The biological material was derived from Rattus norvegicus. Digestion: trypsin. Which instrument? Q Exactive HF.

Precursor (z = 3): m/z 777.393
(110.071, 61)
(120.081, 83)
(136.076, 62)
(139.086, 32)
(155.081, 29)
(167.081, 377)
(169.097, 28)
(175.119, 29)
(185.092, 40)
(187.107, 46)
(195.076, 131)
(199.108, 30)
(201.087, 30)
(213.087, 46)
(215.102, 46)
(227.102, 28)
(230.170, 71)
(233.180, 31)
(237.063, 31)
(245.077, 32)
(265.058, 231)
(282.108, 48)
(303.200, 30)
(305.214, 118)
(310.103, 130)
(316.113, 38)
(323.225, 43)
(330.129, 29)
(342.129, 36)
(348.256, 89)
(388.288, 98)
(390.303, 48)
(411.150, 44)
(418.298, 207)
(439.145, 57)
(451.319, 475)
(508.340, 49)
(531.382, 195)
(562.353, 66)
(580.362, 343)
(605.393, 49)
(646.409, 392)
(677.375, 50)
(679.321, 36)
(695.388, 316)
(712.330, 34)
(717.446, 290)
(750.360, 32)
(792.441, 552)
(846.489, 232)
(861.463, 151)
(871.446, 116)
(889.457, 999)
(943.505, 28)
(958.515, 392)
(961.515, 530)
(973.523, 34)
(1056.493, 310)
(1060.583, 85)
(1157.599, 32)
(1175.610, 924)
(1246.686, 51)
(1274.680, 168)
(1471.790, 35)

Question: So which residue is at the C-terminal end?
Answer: Lysine, K.

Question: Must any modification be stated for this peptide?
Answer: Yes, as follows: a TMTpro tag on the N-terminus, phosphorylation on S11 and a TMTpro tag on K15.

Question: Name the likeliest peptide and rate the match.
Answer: {"[TMTpro]-LLDAEDVDVPS[Phospho]PDEK[TMTpro]": 0.99}

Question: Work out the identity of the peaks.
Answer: y1 451.319, y2 580.362, y3 695.388, y4 792.441, y6 1056.493, b1 418.298, b2 531.382, b3 646.409, b4 717.446, b5 846.489, b6 961.515, b7 1060.583, b8 1175.610, b9 1274.680, y2-H2O 562.353, y3-H2O 677.375, y5-H3PO4 861.463, y6-H3PO4 958.515, b6-H2O 943.505, b8-H2O 1157.599, a1 390.303, a9 1246.686, internal PD-CO 185.092, internal DV-CO 187.107, internal AE 201.087, internal PD 213.087, internal DV 215.102, internal PS[Phospho]-CO 237.063, internal ED 245.077, internal PS[Phospho] 265.058, internal DAE 316.113, internal DVD 330.129, internal PDE 342.129, intact tag 305.214

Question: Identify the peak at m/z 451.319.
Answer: m/z 451.319 = y1; the last residue (K), charge 1+.